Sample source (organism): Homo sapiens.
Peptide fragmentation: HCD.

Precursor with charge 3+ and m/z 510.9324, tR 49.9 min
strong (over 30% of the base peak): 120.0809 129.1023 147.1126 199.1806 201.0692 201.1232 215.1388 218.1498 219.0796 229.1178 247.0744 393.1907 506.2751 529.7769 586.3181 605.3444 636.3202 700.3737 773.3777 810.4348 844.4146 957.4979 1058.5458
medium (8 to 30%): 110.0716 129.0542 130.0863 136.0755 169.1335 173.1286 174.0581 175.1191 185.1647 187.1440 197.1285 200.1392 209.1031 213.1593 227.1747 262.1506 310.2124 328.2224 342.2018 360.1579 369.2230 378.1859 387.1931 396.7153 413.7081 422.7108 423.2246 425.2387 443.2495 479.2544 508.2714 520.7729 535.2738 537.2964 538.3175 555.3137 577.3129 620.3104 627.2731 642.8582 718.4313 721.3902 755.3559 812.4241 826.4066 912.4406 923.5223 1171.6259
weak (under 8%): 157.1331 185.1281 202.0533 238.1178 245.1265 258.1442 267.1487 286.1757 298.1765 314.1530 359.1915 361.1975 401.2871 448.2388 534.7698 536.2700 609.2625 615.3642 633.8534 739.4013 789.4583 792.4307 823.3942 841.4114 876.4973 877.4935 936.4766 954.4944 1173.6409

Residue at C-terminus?
Lysine, K.

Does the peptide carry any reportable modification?
The answer is no.

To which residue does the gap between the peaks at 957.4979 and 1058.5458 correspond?
Between the peaks lies a gap of 101.0479, matching threonine (T), for which the residue mass is 101.0477.

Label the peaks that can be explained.
147.1126 -> y(1); 218.1498 -> y(2); 448.2388 -> y(4); 535.2738 -> y(5); 636.3202 -> y(6); 773.3777 -> y(7); 387.1931 -> y(7)^2+; 844.4146 -> y(8); 422.7108 -> y(8)^2+; 957.4979 -> y(9); 479.2544 -> y(9)^2+; 1058.5458 -> y(10); 529.7769 -> y(10)^2+; 1171.6259 -> y(11); 586.3181 -> y(11)^2+; 642.8582 -> y(12)^2+; 700.3737 -> y(13)^2+; 247.0744 -> b(2); 360.1579 -> b(3); 129.1023 -> y(1)-H2O; 130.0863 -> y(1)-NH3; 200.1392 -> y(2)-H2O; 201.1232 -> y(2)-NH3; 378.1859 -> y(7)-H2O^2+; 826.4066 -> y(8)-H2O; 413.7081 -> y(8)-H2O^2+; 520.7729 -> y(10)-H2O^2+; 577.3129 -> y(11)-H2O^2+; 633.8534 -> y(12)-H2O^2+; 219.0796 -> a(2); 157.1331 -> int. LA-CO; 185.1281 -> int. LA; 187.1440 -> int. LT-CO; 197.1285 -> int. LT-H2O; 199.1806 -> int. IL-CO; 209.1031 -> int. AH; 215.1388 -> int. LT; 227.1747 -> int. IL; 229.1178 -> int. DI; 286.1757 -> int. TLA; 310.2124 -> int. ILT-H2O; 328.2224 -> int. ILT; 342.2018 -> int. DIL; 443.2495 -> int. DILT; 110.0716 -> Imm-H

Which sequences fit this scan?
MDILTLAHTSTEAK
ID confidence: 99%
Could also be: nothing close

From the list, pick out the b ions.
b2 and b3.

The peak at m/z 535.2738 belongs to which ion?
That's y(5) at m/z 535.2738, in other words the last 5 residues (STEAK), charge 1+.